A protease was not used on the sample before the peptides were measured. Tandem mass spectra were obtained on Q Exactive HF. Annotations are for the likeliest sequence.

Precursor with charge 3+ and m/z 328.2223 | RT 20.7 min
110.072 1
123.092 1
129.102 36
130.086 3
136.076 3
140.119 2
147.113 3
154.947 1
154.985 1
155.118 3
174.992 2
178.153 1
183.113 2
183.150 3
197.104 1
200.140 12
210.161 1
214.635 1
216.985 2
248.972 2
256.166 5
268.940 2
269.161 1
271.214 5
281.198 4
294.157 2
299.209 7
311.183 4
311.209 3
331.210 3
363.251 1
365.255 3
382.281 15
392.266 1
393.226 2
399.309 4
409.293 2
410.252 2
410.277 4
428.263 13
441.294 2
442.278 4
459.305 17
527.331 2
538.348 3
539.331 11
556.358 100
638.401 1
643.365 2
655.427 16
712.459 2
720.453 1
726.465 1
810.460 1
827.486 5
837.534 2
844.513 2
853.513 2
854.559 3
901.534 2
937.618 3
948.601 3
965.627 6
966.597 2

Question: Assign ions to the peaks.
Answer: y1-18 (129.10) | y1-17 (130.09) | y1 (147.11) | b2-17 (183.11) | b2 (200.14) | AKV internal (299.21) | PGR internal (311.18) | b3-17 (311.21) | y7^2 (392.27) | b4-18 (409.29) | VPGR internal (410.25) | b4-17 (410.28) | y4-18 (441.29) | y4-17 (442.28) | y4 (459.31) | y5-17 (539.33) | y5 (556.36) | y6-17 (638.40) | y6 (655.43) | b7-17 (720.45) | y8-17 (837.53) | y8 (854.56)

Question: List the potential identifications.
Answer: {"KAKVPGRVK": "99%"}

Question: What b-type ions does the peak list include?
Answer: b2.

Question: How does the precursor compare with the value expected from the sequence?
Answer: Calculation gives m/z 328.2222, hence an error of +0.3 ppm.

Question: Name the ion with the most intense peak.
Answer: At m/z 556.358: y5, corresponding to the last 5 residues (PGRVK), charge 1+.

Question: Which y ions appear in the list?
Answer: y1, y4, y5, y6, y7 and y8.